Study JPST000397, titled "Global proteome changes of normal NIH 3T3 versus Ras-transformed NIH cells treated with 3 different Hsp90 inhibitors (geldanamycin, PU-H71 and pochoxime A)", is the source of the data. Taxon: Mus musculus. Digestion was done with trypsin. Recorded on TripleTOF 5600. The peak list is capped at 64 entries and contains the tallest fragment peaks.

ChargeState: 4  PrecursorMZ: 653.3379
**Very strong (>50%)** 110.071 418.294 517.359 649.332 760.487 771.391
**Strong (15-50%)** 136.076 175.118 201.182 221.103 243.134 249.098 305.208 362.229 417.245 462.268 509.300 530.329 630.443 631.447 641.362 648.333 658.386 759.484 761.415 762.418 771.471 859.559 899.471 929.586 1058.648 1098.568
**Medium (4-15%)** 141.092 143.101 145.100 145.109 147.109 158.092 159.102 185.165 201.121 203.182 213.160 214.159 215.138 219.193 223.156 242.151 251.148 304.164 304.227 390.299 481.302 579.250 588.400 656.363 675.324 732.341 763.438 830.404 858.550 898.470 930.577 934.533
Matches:
1. (itraq8)-GFFDPNTHENLTYLQLLQR [highly likely, 90%]
Mods: an iTRAQ 8-plex tag on the N-terminus; Chemical formula: C112[13C]7H180N31[15N]O34; Theoretical neutral mass: 2609.3545 Da; Intensity explained: 25%; Bonds covered: 7 of 18; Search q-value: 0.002; Source protein: Epiplakin (Eppk1, Q8R0W0); Location: 6513-6531; Taxon: Mus musculus; Order not shown by the fragments: P5-E9, L11-Q18
Annotation: 110.071 = Imm-H, 136.076 = Imm-Y, 158.092 = y(1)-NH3, 175.118 = y(1), 305.208 = intact tag, 362.229 = b(1), 481.302 = a(2), 509.300 = b(2), 579.250 = internal PNTHE, 656.363 = b(3), 675.324 = b(9) 2+, 732.341 = b(10) 2+, 771.391 = b(4), 830.404 = b(12)-H2O 2+